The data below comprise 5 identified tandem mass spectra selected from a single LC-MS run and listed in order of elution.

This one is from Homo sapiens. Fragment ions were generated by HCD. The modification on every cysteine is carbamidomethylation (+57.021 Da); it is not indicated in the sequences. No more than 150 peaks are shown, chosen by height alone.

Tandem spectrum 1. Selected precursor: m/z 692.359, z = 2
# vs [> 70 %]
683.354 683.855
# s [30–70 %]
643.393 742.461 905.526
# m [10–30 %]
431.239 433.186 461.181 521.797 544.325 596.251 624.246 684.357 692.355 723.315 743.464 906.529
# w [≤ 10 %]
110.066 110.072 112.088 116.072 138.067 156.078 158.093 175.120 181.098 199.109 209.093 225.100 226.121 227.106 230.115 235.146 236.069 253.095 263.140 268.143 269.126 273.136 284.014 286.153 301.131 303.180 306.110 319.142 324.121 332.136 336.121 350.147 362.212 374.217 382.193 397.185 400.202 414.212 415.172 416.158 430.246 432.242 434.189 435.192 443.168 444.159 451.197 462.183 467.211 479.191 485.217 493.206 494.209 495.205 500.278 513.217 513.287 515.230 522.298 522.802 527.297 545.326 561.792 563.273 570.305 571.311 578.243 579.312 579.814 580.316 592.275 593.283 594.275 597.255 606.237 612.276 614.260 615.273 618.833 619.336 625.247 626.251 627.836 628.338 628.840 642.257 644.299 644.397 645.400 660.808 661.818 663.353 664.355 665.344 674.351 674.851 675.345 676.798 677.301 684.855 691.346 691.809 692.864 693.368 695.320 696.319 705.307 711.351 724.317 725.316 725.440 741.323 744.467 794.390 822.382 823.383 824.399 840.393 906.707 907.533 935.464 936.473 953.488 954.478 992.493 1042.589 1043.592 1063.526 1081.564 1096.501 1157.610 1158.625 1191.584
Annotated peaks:
y1 +R: 175.12
y2 +Q: 303.18
y3 +A: 374.22
y4 +G: 431.24
y5 +I: 544.33
y6 +V: 643.39
y7 +V: 742.46
y8 +Y: 905.53
y9 +H: 1042.59
y9 2+: 521.80
y10 +D: 1157.61
y10 2+: 579.31
y11 2+ +P: 627.84
b2 +EP: 227.11
b4 +DH: 479.19
b5 +Y: 642.26
b6 +V: 741.32
b7 +V: 840.39
b8 +I: 953.49
y1-NH3: 158.09
y2-NH3: 286.15
y4-NH3: 414.21
y5-NH3: 527.30
y7-NH3: 725.44
y9-NH3 2+: 513.29
y10-H2O 2+: 570.31
y11-H2O 2+: 618.83
b2-H2O: 209.09
b3-H2O: 324.12
b4-H2O: 461.18
b5-H2O: 624.25
b6-H2O: 723.32
b7-H2O: 822.38
b8-H2O: 935.46
b9-H2O: 992.49
b10-H2O: 1063.53
b11-H2O: 1191.58
a2: 199.11
a4: 451.20
a5: 614.26
parent-H2O 2+: 683.35
parent 2+: 692.36
internal-DH-CO: 225.10
internal-YV-CO: 235.15
internal-DH: 253.10
internal-YV: 263.14
internal-HY-CO: 273.14
internal-HY: 301.13
internal-PDH: 350.15
internal-YVV: 362.21
internal-HYV: 400.20
internal-DHY: 416.16
internal-DHYV: 515.23
internal-PDHYVV: 711.35
imm. H: 110.07
imm. R-NH3: 112.09
y4 iso1: 432.24
b4-H2O iso1: 462.18
y9 2+ iso1: 522.30
y9 2+ iso2: 522.80
y5 iso1: 545.33
y10 2+ iso1: 579.81
y10 2+ iso2: 580.32
y11-H2O 2+ iso1: 619.34
b5-H2O iso1: 625.25
b5-H2O iso2: 626.25
y11 2+ iso1: 628.34
y11 2+ iso2: 628.84
y6 iso1: 644.40
y6 iso2: 645.40
parent-H2O 2+ iso1: 683.86
parent-H2O 2+ iso2: 684.36
parent-H2O 2+ iso3: 684.86
parent 2+ iso1: 692.86
parent 2+ iso2: 693.37
b6-H2O iso1: 724.32
b6-H2O iso2: 725.32
y7 iso1: 743.46
y7 iso2: 744.47
b7-H2O iso1: 823.38
y8 iso1: 906.53
y8 iso2: 907.53
b8-H2O iso1: 936.47
y9 iso1: 1043.59
Best match: EPDHYVVIGAQR (prob. 99%)
Bonds covered: 11 of 11; Source protein: Transferrin receptor protein 2 (TFR2, Q9UP52); Protein positions: 422-433; Protein's organism: Homo sapiens; Neutral mass: 1382.703 Da; Order not fixed by the main ion series: none

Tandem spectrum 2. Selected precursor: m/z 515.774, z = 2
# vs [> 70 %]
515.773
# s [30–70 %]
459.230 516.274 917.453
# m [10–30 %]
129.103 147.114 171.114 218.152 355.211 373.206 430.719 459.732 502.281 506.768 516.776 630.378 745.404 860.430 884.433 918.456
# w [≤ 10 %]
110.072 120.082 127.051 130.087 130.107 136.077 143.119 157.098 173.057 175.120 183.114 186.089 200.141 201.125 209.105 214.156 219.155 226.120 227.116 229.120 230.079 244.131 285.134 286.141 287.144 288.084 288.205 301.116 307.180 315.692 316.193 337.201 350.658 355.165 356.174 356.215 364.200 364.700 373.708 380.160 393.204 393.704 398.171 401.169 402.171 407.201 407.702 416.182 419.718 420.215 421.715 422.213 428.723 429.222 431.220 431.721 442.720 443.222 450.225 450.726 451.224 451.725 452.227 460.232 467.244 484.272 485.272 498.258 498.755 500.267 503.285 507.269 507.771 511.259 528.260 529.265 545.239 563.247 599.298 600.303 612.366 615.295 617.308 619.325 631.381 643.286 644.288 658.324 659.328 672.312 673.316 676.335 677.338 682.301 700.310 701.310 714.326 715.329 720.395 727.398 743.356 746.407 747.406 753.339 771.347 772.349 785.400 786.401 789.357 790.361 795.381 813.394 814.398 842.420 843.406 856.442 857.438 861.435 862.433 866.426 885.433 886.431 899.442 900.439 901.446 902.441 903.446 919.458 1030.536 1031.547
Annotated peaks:
y1 +K: 147.11
y2 +A: 218.15
y3 +H: 355.21
y4 +F: 502.28
y5 +K: 630.38
y5 2+: 315.69
y6 +D: 745.40
y6 2+: 373.21
y7 +D: 860.43
y7 2+: 430.72
y8 +G: 917.45
y8 2+: 459.23
b2 +LG: 171.11
b3 +D: 286.14
b4 +D: 401.17
b5 +K: 529.27
b6 +F: 676.34
b7 +H: 813.39
b7 2+: 407.20
b8 +A: 884.43
b8 2+: 442.72
y1-H2O: 129.10
y1-NH3: 130.09
y2-H2O: 200.14
y2-NH3: 201.13
y3-H2O: 337.20
y4-H2O: 484.27
y5-NH3 2+: 307.18
y6-H2O: 727.40
y6-H2O 2+: 364.20
y7-H2O: 842.42
y7-NH3: 843.41
y7-H2O 2+: 421.72
y8-H2O: 899.44
y8-H2O 2+: 450.23
b5-H2O: 511.26
b6-H2O: 658.32
b7-H2O: 795.38
b8-H2O: 866.43
a2: 143.12
a7: 785.40
a8: 856.44
parent-H2O 2+: 506.77
parent 2+: 515.77
parent: 1030.54
internal-GD: 173.06
internal-HA: 209.11
internal-DK: 244.13
internal-FH: 285.13
internal-GDD: 288.08
internal-FHA: 356.17
internal-GDDK: 416.18
internal-DKFH: 528.26
imm. H: 110.07
imm. F: 120.08
y1-H2O iso1: 130.11
y2 iso1: 219.16
b3 iso1: 287.14
y5 2+ iso1: 316.19
y3 iso1: 356.22
y6-H2O 2+ iso1: 364.70
y6 2+ iso1: 373.71
b4 iso1: 402.17
b7 2+ iso1: 407.70
y7-H2O 2+ iso1: 422.21
y7 2+ iso1: 431.22
y7 2+ iso2: 431.72
b8 2+ iso1: 443.22
y8-H2O 2+ iso1: 450.73
y8-H2O 2+ iso2: 451.22
y8 2+ iso1: 459.73
y8 2+ iso2: 460.23
y4-H2O iso1: 485.27
y4 iso1: 503.29
parent-H2O 2+ iso1: 507.27
parent-H2O 2+ iso2: 507.77
parent 2+ iso1: 516.27
parent 2+ iso2: 516.78
y5 iso1: 631.38
b6-H2O iso1: 659.33
b6 iso1: 677.34
y6 iso1: 746.41
y6 iso2: 747.41
a7 iso1: 786.40
b7 iso1: 814.40
a8 iso1: 857.44
y7 iso1: 861.44
y7 iso2: 862.43
b8 iso1: 885.43
b8 iso2: 886.43
y8-H2O iso1: 900.44
y8-H2O iso2: 901.45
y8 iso1: 918.46
y8 iso2: 919.46
parent iso1: 1031.55
Best match: LGDDKFHAK (prob. 99%)
Bonds covered: 8 of 8; Source protein: Transferrin receptor protein 2 (TFR2, Q9UP52); Protein positions: 512-520; Protein's organism: Homo sapiens; Neutral mass: 1029.533 Da; Order not fixed by the main ion series: none

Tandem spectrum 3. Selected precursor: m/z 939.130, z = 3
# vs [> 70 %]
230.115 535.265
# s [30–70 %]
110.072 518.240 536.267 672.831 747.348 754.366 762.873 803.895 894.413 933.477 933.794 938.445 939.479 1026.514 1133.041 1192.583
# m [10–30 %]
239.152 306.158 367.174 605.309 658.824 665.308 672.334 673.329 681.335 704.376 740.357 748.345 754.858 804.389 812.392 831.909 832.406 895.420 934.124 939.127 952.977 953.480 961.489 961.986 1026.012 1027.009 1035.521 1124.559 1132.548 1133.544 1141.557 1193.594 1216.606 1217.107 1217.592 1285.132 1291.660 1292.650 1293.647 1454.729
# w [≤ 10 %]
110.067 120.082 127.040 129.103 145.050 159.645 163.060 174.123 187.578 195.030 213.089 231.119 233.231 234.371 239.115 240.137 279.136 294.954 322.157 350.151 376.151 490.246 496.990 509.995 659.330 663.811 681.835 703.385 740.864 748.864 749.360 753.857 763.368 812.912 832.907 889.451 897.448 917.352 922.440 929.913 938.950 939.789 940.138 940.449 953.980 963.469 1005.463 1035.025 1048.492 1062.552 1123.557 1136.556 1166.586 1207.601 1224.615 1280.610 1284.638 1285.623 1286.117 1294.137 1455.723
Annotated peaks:
y2 +PN: 230.12
y3 +H: 367.17
y5 +PA: 535.27
y7 +PD: 747.35
y8 +F: 894.41
y11 +GLQ: 1192.58
y12 +V: 1291.66
y13 +Y: 1454.73
b9: 1123.56
b10 +T: 1224.62
b11 2+ +H: 681.34
b12 2+ +Y: 762.87
b13 2+ +V: 812.39
b15 2+ +GL: 897.45
b16 2+ +Q: 961.49
b17 2+ +F: 1035.03
b22 2+: 1293.65
y2-NH3: 213.09
y3-NH3: 350.15
y5-NH3: 518.24
y9-NH3: 1005.46
b2-H2O: 239.15
b2-NH3: 240.14
b5-NH3: 605.31
b6-H2O: 703.39
b6-NH3: 704.38
b10-NH3: 1207.60
b11-H2O 2+: 672.33
b11-NH3 2+: 672.83
b12-H2O 2+: 753.86
b12-NH3 2+: 754.37
b13-NH3 2+: 803.90
b14-H2O 2+: 831.91
b14-NH3 2+: 832.41
b16-NH3 2+: 952.98
b17-H2O 2+: 1026.01
b17-NH3 2+: 1026.51
b19-NH3 2+: 1132.55
b21-NH3 2+: 1216.61
b22-H2O 2+: 1284.64
b22-NH3 2+: 1285.13
parent 3+: 939.13
internal-TH: 239.12
internal-PAH: 306.16
imm. H: 110.07
imm. F: 120.08
y2 iso1: 231.12
y5 iso1: 536.27
b11-NH3 2+ iso1: 673.33
b11 2+ iso1: 681.84
y7 iso1: 748.35
b12 2+ iso1: 763.37
b14-NH3 2+ iso1: 832.91
y8 iso1: 895.42
b16-NH3 2+ iso1: 953.48
b16-NH3 2+ iso2: 953.98
b16 2+ iso1: 961.99
b17-NH3 2+ iso1: 1027.01
b17 2+ iso1: 1035.52
b19-NH3 2+ iso1: 1133.04
b19-NH3 2+ iso2: 1133.54
y11 iso1: 1193.59
b21-NH3 2+ iso1: 1217.11
b22-NH3 2+ iso1: 1285.62
b22-NH3 2+ iso2: 1286.12
y13 iso1: 1455.72
Best match: QKLDHVWTDTHYVGLQFPDPAHPN (prob. 90%)
Bonds covered: 11 of 23; Source protein: Transferrin receptor protein 2 (TFR2, Q9UP52); Protein positions: 186-209; Protein's organism: Homo sapiens; Neutral mass: 2814.368 Da; Order not fixed by the main ion series: Q1-D9, G14-L15, P18-D19, P20-A21, P23-N24

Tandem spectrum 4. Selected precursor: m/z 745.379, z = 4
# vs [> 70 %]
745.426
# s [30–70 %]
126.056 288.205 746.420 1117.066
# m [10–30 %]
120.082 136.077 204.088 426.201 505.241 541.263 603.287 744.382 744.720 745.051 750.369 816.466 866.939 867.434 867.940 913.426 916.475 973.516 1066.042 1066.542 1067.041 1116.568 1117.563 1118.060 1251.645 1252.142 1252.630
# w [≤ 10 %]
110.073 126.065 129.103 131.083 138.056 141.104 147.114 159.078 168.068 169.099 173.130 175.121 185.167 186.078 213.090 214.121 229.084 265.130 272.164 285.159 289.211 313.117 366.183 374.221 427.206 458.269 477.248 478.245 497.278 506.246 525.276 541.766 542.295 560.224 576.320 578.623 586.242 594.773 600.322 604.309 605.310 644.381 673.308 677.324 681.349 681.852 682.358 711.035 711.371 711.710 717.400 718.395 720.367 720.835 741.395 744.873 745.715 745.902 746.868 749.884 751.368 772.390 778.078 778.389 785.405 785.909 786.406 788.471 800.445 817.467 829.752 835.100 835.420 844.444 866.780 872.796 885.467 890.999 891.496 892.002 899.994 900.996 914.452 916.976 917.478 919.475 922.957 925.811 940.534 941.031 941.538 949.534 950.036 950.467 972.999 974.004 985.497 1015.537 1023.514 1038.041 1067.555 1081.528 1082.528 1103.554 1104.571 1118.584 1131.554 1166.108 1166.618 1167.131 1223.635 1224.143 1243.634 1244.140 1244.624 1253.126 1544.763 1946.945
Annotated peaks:
y1 +R: 175.12
y2 +L: 288.21
y5 +LQD: 644.38
y8 +PED: 985.50
y11 2+ +YGR: 681.35
y12 2+ +H: 749.88
y13 2+ +A: 785.41
y14 2+ +Y: 866.94
y15 2+ +V: 916.48
y16 2+ +L: 973.00
y18 2+ +GE: 1066.04
y18 3+: 711.04
y19 2+ +T: 1116.57
y20 2+ +V: 1166.11
y22 2+ +GN: 1251.65
b4: 477.25
y6-H2O: 741.40
internal-SAI: 272.16
internal-IGN: 285.16
imm. H: 110.07
imm. Y: 136.08
y2 iso1: 289.21
y11 2+ iso1: 681.85
y11 2+ iso2: 682.36
y18 3+ iso1: 711.37
y18 3+ iso2: 711.71
y13 2+ iso1: 785.91
y13 2+ iso2: 786.41
y14 2+ iso1: 867.43
y14 2+ iso2: 867.94
y15 2+ iso1: 916.98
y15 2+ iso2: 917.48
y18 2+ iso1: 1066.54
y18 2+ iso2: 1067.04
y19 2+ iso1: 1117.07
y19 2+ iso2: 1117.56
y19 2+ iso3: 1118.06
y20 2+ iso1: 1166.62
y22 2+ iso1: 1252.14
Best match: (+42.01)-YSAIGNVTGELVYAHYGRPEDLQDLR (prob. 99%)
Bonds covered: 14 of 25; Source protein: Transferrin receptor protein 2 (TFR2, Q9UP52); Protein positions: 235-260; Protein's organism: Homo sapiens; Neutral mass: 2977.487 Da; Order not fixed by the main ion series: Y1-I4, G5-N6, G9-E10, Y16-R18, P19-D21, L22-D24

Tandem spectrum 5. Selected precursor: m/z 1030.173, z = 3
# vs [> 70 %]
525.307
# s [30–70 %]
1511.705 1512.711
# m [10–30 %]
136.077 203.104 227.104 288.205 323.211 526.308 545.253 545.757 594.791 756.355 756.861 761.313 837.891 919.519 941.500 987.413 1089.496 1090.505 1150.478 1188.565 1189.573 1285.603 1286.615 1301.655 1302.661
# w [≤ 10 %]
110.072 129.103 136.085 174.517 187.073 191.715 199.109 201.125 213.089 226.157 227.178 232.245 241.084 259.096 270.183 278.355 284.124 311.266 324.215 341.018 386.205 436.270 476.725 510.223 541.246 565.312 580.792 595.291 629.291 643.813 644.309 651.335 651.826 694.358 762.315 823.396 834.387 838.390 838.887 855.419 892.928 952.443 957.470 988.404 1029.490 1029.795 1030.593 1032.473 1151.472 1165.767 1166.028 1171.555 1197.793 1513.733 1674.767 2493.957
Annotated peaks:
y2 +PS: 203.10
y5 +PPK: 525.31
y8 +SQD: 855.42
y11 2+ +ADF: 594.79
y12 +P: 1285.60
y14 +PE: 1511.71
y14 2+: 756.36
y15 +Y: 1674.77
y15 2+: 837.89
b2 +VT: 201.13
b4 +NA: 386.21
b6 +QD: 629.29
b10: 1032.47
b11 +G: 1089.50
b12 +V: 1188.57
b13 +L: 1301.66
b12-NH3: 1171.56
internal-AD: 187.07
internal-PE-CO: 199.11
internal-DP: 213.09
internal-PK: 226.16
internal-PE: 227.10
internal-LI: 227.18
internal-GVL: 270.18
internal-PAD: 284.12
internal-PPK: 323.21
internal-PEPAD: 510.22
imm. Y: 136.08
internal-PPK iso1: 324.22
y5 iso1: 526.31
y11 2+ iso1: 595.29
y14 2+ iso1: 756.86
y15 2+ iso1: 838.39
y15 2+ iso2: 838.89
b11 iso1: 1090.51
b12 iso1: 1189.57
y12 iso1: 1286.62
b13 iso1: 1302.66
y14 iso1: 1512.71
Best match: VTNAQDFGAQGVLIYPEPADFSQDPPKPS (prob. 99%)
Bonds covered: 14 of 28; Source protein: Transferrin receptor protein 2 (TFR2, Q9UP52); Protein positions: 284-312; Protein's organism: Homo sapiens; Neutral mass: 3087.497 Da; Order not fixed by the main ion series: V1-T2, N3-A4, Q5-D6, F7-Q10, P16-E17, A19-F21, S22-D24, P25-K27, P28-S29